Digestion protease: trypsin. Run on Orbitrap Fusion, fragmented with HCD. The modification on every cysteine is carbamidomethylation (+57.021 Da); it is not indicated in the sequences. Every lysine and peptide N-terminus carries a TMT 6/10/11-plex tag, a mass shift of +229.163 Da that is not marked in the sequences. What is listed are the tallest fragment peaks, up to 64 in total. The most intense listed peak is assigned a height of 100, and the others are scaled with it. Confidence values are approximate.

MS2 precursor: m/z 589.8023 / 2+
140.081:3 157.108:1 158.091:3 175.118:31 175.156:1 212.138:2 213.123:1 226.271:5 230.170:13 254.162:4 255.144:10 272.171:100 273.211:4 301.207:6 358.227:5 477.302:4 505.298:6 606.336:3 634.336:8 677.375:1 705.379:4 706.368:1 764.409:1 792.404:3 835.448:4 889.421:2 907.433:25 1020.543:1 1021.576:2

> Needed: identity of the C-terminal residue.
Arginine (R).

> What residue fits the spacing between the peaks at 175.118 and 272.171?
A gap of 97.053 fits proline (P), residue mass 97.053.

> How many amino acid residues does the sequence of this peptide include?
Residues: 9.

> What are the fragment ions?
175.118 [y(1)], 272.171 [y(2)], 301.207 [b(1)], 358.227 [b(2)], 505.298 [b(3)], 634.336 [b(4)], 705.379 [b(5)], 792.404 [b(6)], 907.433 [b(7)], 157.108 [y(1)-H2O], 158.091 [y(1)-NH3], 254.162 [y(2)-H2O], 255.144 [y(2)-NH3], 889.421 [b(7)-H2O], 273.211 [a(1)], 477.302 [a(3)], 677.375 [a(5)], 764.409 [a(6)], 230.170 [cleaved tag]

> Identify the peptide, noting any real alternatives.
AGFEASDPR (prob. 99%)

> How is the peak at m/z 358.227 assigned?
The peak at m/z 358.227 is assigned to b(2), which represents the first 2 residues (AG), charge 1+.

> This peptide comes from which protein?
Transcription initiation factor TFIID subunit 10 (TAF10, Q12962), residues 142 to 150.